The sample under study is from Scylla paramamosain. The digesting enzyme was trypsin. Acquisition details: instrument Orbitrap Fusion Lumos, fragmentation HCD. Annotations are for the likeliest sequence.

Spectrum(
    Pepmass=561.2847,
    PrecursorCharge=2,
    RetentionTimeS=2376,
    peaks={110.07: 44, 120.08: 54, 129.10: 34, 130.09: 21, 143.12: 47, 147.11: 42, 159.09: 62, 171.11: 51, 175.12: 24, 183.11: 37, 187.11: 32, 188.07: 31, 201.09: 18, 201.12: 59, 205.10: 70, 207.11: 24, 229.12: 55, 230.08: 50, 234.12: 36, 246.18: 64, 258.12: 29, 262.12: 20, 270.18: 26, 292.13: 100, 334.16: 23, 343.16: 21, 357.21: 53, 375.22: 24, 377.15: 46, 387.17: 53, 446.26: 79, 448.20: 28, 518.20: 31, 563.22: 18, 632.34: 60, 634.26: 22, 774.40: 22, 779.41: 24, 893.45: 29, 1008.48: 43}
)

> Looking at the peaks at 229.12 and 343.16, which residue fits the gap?
Difference 114.04, in line with asparagine (N) (residue mass 114.04).

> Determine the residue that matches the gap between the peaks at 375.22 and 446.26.
The residue matching the gap of 71.04 is alanine (A), residue mass 71.04.

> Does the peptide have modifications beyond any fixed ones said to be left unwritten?
No, there is none to report.

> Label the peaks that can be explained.
147.11 -> y1 | 246.18 -> y2 | 375.22 -> y3 | 446.26 -> y4 | 632.34 -> y5 | 779.41 -> y6 | 893.45 -> y7 | 1008.48 -> y8 | 229.12 -> b2 | 343.16 -> b3 | 129.10 -> y1-18 | 130.09 -> y1-17 | 357.21 -> y3-18 | 201.12 -> a2 | 201.09 -> internal-AE | 230.08 -> internal-DN | 234.12 -> internal-NF-28 | 258.12 -> internal-WA | 262.12 -> internal-NF | 334.16 -> internal-FW | 377.15 -> internal-DNF | 387.17 -> internal-WAE | 448.20 -> internal-NFW | 563.22 -> internal-DNFW | 120.08 -> imm(F) | 159.09 -> imm(W)

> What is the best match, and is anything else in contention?
IDNFWAEVK - secure

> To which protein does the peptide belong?
Hemocyanin subunit 3 (A0A0U1ZX76), residues 523 to 531; it is shared, with other genes numbering 1.